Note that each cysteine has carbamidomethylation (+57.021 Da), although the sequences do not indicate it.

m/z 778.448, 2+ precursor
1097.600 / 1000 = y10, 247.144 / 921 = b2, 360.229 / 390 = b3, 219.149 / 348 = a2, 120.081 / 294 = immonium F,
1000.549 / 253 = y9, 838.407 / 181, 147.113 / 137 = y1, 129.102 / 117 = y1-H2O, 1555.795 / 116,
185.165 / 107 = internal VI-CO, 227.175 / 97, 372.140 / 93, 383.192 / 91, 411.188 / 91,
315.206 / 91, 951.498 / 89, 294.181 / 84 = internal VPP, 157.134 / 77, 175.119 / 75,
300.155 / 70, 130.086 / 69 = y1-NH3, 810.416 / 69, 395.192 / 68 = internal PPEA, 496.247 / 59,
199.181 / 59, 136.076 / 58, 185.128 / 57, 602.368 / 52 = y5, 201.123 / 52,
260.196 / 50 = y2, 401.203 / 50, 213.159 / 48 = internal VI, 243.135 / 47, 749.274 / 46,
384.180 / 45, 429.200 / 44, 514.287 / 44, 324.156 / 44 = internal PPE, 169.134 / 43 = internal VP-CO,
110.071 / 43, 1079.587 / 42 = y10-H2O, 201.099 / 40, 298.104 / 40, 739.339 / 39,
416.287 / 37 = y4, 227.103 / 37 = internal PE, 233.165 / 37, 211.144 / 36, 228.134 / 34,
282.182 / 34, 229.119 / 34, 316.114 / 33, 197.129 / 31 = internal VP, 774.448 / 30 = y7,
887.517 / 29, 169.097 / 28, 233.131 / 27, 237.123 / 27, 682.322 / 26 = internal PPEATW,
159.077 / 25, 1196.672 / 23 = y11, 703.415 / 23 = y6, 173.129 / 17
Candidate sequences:
1. FVIVPPEATWGVLK (confidence 99%)
Molecular formula: C77H118N16O18
Monoisotopic mass: 1554.8810 Da
Bond coverage: 10 of 13
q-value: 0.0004
Residues whose order the peaks leave open: F1-V2, P6-E7, G11-V12

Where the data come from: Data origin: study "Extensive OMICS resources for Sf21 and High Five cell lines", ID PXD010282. The study covers Spodoptera frugiperda and Trichoplusia ni. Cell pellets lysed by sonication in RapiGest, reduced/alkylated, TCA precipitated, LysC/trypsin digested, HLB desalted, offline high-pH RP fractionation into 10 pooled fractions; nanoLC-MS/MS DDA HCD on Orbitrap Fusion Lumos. Sample conditions: strain: Sf21; material: cells; extract: tryptic peptides, high pH reversed-phase prefractionated; method: MaxQuant Andromeda peak list, HCD FTMS. Protease: trypsin. Fragment peaks have been charge-reduced to 1+ wherever their charge could be determined.